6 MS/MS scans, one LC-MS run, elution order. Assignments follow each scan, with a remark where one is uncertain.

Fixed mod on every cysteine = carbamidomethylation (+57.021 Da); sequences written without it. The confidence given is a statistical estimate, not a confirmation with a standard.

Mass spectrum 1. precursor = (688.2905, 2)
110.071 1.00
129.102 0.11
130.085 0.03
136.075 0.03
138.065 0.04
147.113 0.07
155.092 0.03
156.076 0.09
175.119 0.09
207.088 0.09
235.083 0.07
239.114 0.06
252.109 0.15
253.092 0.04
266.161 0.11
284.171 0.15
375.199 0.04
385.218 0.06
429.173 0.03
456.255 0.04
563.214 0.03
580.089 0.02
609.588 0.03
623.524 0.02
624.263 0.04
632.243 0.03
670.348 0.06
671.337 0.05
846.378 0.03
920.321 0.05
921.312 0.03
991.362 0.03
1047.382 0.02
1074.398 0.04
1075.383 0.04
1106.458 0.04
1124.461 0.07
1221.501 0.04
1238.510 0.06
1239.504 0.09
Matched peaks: 147.113 (y1 +K), 284.171 (y2 +H), 385.218 (y3 +T), 456.255 (y4 +A), 846.378 (y7 +TCE), 1124.461 (y9 +S[Formyl]Y), 1238.510 (y10 +N), 252.109 (b2 +HN), 920.321 (b7), 991.362 (b8 +A), 129.102 (y1-H2O), 130.085 (y1-NH3), 266.161 (y2-H2O), 1106.458 (y9-H2O), 235.083 (b2-NH3), 1074.398 (b9-H2O), 1075.383 (b9-NH3), 239.114 (internal-TH), 110.071 (imm H), 136.075 (imm Y)
Candidate: HNS[Formyl]YTCEATHK, high

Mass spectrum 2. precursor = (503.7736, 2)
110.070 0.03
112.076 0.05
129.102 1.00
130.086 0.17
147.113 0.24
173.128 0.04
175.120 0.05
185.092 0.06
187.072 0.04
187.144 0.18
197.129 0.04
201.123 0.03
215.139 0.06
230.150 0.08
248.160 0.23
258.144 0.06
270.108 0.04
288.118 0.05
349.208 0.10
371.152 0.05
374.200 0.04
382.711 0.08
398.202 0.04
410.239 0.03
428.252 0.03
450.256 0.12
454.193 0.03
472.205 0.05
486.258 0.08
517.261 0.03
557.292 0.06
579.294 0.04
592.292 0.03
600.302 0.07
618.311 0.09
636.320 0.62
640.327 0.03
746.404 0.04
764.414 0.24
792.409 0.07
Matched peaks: 147.113 (y1 +K), 248.160 (y2 +T), 349.208 (y3 +T), 450.256 (y4 +T), 579.294 (y5 +E), 636.320 (y6 +G), 764.414 (y7 +K), 382.711 (y7++), 428.252 (b4), 557.292 (b5 +E), 129.102 (y1-H2O), 130.086 (y1-NH3), 230.150 (y2-H2O), 618.311 (y6-H2O), 746.404 (y7-H2O), 374.200 (y7-NH3++), 410.239 (b4-H2O), 640.327 (b6-H2O), 215.139 (a2), 187.072 (internal-GE), 270.108 (internal-GET-H2O), 288.118 (internal-GET)
Candidate: [Formyl]-TLKGETTTK, high

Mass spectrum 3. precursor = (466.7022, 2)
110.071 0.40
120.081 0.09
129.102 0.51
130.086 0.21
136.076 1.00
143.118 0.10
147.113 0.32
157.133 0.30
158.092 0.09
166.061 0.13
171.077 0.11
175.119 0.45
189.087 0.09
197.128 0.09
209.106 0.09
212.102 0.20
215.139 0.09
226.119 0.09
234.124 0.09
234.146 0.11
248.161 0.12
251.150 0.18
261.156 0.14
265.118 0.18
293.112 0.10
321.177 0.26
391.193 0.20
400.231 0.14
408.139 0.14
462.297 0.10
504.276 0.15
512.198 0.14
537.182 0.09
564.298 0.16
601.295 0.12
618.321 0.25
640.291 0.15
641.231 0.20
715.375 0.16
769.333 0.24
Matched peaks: 147.113 (y1 +K), 261.156 (y2 +N), 640.291 (y5 +DE[Cation:Na]I), 769.333 (y6 +E), 293.112 (b2 +YE), 408.139 (b3 +D), 129.102 (y1-H2O), 130.086 (y1-NH3), 265.118 (a2), 136.076 (imm Y)
Candidate: YEDEINK with a sodium ion in place of a proton (+21.982 Da) (unlocalised), high

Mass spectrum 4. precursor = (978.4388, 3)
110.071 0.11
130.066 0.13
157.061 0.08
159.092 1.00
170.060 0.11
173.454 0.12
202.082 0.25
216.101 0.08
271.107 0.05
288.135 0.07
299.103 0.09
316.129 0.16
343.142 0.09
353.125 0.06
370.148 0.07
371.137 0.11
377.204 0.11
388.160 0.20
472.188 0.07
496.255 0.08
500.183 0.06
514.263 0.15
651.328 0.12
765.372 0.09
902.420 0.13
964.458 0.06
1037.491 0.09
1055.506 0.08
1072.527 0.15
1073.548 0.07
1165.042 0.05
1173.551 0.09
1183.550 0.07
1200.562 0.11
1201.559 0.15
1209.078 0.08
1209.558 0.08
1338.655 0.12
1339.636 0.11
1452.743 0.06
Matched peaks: 377.204 (y3 +TEK), 514.263 (y4 +H), 651.328 (y5 +H), 765.372 (y6 +N), 902.420 (y7 +H), 1072.527 (y9 +GL), 1201.559 (y10 +E), 1338.655 (y11 +H), 1037.491 (y17++), 1173.551 (y20++ +GNT), 1209.078 (y21++ +A), 202.082 (b2 +SN), 388.160 (b3 +W), 130.066 (y2-NH3++), 496.255 (y4-H2O), 1055.506 (y9-NH3), 1183.550 (y10-H2O), 1165.042 (y20-NH3++), 1200.562 (y21-NH3++), 370.148 (b3-H2O), 371.137 (b3-NH3), 500.183 (b4-NH3), 288.135 (internal-WE-CO), 316.129 (internal-WE), 110.071 (imm H), 159.092 (imm W)
Candidate: SNWEAGNTFTCS[Formyl]VLHEGLHNHHTEK, low or SNWEAGNTFT[Formyl]CSVLHEGLHNHHTEK, very low or SNWEAGNT[Formyl]FTCSVLHEGLHNHHTEK, very low
Too few site-determining ions to place the modification firmly.

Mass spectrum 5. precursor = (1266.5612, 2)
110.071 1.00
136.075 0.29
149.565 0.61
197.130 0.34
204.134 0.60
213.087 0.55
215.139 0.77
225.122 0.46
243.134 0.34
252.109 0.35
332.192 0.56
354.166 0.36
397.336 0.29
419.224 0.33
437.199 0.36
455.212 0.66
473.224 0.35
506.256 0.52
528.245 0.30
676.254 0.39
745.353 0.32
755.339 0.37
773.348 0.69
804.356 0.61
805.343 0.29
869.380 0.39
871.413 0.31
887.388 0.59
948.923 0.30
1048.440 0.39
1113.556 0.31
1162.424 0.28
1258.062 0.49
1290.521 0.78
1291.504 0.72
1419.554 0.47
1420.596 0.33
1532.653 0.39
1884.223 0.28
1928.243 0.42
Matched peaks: 204.134 (y2 +GK), 332.192 (y4 +GA), 419.224 (y5 +S), 506.256 (y6 +S), 804.356 (y8 +FE[Cation:Na]), 1290.521 (y13), 1419.554 (y14 +E), 1532.653 (y15 +L), 948.923 (y18++ +HNL), 243.134 (b2 +EI), 473.224 (b4 +ET), 773.348 (b6 +YH), 887.388 (b7 +N), 1113.556 (b9 +LL), 225.122 (b2-H2O), 354.166 (b3-H2O), 455.212 (b4-H2O), 755.339 (b6-H2O), 869.380 (b7-H2O), 215.139 (a2), 745.353 (a6), 1258.062 (p-NH3++), 252.109 (internal-HN), 110.071 (imm H), 136.075 (imm Y)
Candidate: EIETYHNLLEGGQEDFESSGAGK with a sodium ion in place of a proton (+21.982 Da); the site is not settled, high

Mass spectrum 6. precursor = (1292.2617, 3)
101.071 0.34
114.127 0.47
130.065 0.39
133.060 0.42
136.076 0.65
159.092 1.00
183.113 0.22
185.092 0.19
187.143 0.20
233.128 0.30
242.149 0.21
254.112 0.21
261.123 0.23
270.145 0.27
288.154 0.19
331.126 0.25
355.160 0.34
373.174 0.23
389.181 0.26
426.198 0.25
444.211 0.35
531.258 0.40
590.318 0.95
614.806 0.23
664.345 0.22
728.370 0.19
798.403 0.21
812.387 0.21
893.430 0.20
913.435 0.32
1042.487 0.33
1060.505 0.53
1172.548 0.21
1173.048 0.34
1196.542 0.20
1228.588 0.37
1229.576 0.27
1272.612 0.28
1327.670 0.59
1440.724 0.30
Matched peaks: none
Candidate: unidentified

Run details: Taxon: Homo sapiens. The study aimed to identify proteins that interact with or are modified by Nedd8 in breast cancer cells. Flag-tagged Nedd8 was stably expressed in MCF-7 cells, pulled down from whole cell extracts with anti-Flag affinity gel, and analysed by mass spectrometry. Whole cell extracts of MCF-7 cells stably expressing Flag-Nedd8 were affinity purified with anti-Flag affinity gel; LC-MS/MS on a Q Exactive. Conditions of this sample: strain: MCF-7; material: cells; health: breast cancer cell line; extract: anti-Flag affinity purification. Protein cleavage by trypsin. Mass spectrometer Q Exactive, fragmentation HCD.